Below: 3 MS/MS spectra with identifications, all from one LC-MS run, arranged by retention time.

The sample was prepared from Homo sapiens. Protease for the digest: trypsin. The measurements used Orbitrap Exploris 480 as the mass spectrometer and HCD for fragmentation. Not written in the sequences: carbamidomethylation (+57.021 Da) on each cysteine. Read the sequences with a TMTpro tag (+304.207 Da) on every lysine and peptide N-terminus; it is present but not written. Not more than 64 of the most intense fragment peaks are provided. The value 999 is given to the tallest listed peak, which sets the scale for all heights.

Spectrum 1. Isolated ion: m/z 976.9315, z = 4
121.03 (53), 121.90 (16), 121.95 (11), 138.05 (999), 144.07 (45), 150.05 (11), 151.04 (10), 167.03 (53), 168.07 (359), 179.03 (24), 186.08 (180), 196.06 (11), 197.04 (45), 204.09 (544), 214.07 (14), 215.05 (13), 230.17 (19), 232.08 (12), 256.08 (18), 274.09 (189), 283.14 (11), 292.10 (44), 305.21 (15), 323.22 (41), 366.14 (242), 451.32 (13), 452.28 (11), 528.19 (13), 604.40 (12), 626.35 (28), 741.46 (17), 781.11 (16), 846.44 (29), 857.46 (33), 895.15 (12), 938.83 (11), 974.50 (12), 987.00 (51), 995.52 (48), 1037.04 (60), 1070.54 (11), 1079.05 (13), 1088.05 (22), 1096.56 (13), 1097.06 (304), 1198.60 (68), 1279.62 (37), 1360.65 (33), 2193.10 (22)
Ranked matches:
1) FN[+1913.6770]SSYLQGTNQITGR selected as M+1 - 0.90
PTMs: an N-glycan of composition HexNAc4Hex5NeuAc1 on N2; Intensity explained: 83%; Order not shown by the fragments: N2-L6, G8-R15
Peak identities:
mz,ion
846.44,y8
974.50,y9
452.28,b1
1070.54,y10-NH3
138.05,oxonium HexNAc fragment
144.07,oxonium HexNAc fragment
168.07,oxonium HexNAc-2H2O
186.08,oxonium HexNAc-H2O
204.09,oxonium HexNAc
274.09,oxonium NeuAc-H2O
292.10,oxonium NeuAc
366.14,oxonium HexHexNAc
528.19,oxonium Hex2HexNAc
995.52,Y0++
1097.06,Y1++
1198.60,Y2++
1279.62,Y3++
1360.65,Y4++
2193.10,Y1
305.21,intact tag

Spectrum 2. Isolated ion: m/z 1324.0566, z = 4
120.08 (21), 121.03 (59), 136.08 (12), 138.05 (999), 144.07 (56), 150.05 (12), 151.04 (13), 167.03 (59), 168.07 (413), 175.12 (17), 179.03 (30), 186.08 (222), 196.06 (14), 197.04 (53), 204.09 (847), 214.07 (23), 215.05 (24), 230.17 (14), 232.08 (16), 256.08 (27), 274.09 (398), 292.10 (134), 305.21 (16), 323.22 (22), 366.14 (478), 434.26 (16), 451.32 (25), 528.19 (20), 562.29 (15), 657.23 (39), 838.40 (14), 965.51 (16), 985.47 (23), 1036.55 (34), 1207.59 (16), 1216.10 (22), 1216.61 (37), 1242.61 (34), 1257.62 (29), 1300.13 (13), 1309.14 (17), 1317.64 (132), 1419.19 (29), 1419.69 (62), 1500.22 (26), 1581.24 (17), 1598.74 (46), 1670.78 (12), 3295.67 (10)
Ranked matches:
1) EN[+2861.0001]LTAPGSDSAVFFEQGTTR selected as M+1 - 0.90
PTMs: an N-glycan of composition HexNAc5Hex6NeuAc3 on N2; Intensity explained: 88%; Order not shown by the fragments: N2-A5, P6-D9, S10-V12, F14-E15, Q16-T19
Peak identities:
mz,ion
175.12,y1
562.29,y5
838.40,y7
985.47,y8
1242.61,y11
1598.74,y15
434.26,b1
138.05,oxonium HexNAc fragment
144.07,oxonium HexNAc fragment
168.07,oxonium HexNAc-2H2O
186.08,oxonium HexNAc-H2O
204.09,oxonium HexNAc
274.09,oxonium NeuAc-H2O
292.10,oxonium NeuAc
366.14,oxonium HexHexNAc
528.19,oxonium Hex2HexNAc
657.23,oxonium HexHexNAcNeuAc
1216.10,Y0++
1317.64,Y1++
1419.19,Y2++
1500.22,Y3++
1581.24,Y4++
120.08,immonium F
305.21,intact tag
1216.61,Y0++ 13C
1419.69,Y2++ 13C

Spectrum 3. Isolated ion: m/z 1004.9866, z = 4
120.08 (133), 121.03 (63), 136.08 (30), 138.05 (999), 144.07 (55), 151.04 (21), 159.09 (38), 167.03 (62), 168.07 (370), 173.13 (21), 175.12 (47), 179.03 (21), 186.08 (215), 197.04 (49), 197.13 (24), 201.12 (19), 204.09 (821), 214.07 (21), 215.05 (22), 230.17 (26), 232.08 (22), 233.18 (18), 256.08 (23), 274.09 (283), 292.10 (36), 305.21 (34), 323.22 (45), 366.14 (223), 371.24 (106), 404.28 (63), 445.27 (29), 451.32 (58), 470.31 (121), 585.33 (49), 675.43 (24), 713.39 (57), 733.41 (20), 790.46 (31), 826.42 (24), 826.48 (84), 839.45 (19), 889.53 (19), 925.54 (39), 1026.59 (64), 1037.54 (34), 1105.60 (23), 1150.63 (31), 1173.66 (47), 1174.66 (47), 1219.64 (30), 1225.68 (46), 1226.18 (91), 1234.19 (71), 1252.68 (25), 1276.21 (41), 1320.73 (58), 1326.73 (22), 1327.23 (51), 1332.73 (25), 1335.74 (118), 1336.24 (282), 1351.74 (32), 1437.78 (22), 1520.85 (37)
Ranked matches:
1) VSN[+1548.5448]QTLSLFFTVLQDVPVR selected as M+1 - 0.90
PTMs: an N-glycan of composition HexNAc3Hex4NeuAc1 on N3; Intensity explained: 80%; Order not shown by the fragments: S2-Q4, T5-L6, S7-L8, P17-V18
Peak identities:
mz,ion
175.12,y1
371.24,y3
470.31,y4
585.33,y5
713.39,y6
826.48,y7
925.54,y8
1026.59,y9
1173.66,y10
1320.73,y11
1520.85,y13
404.28,b1
733.41,b4
138.05,oxonium HexNAc fragment
144.07,oxonium HexNAc fragment
168.07,oxonium HexNAc-2H2O
186.08,oxonium HexNAc-H2O
204.09,oxonium HexNAc
274.09,oxonium NeuAc-H2O
292.10,oxonium NeuAc
366.14,oxonium HexHexNAc
1234.19,Y0++
1335.74,Y1++
173.13,int(LS-CO)
197.13,int(VP)
201.12,int(LS)
120.08,immonium F
305.21,intact tag
1174.66,y10 13C
1336.24,Y1++ 13C